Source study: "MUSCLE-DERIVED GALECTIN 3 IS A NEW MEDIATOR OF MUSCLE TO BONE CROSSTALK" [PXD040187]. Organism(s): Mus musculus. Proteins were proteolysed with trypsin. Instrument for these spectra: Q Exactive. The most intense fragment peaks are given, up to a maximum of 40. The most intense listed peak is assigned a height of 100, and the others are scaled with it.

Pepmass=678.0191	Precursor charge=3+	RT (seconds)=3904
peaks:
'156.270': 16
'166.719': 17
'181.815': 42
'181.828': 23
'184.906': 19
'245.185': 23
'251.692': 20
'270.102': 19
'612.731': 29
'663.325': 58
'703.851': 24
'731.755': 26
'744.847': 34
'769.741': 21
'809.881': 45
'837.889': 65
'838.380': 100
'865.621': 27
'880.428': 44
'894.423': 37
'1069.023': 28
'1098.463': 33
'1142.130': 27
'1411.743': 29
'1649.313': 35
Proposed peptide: SRRESPESEGPIYEGLIL, tentative, 60%
Neutral mass: 2031.035 Da
What each peak is: b15++ at 837.89; b12++ at 663.33; b16++ at 894.42; b13++ at 744.85; b10-NH3 at 1098.46; y2 at 245.19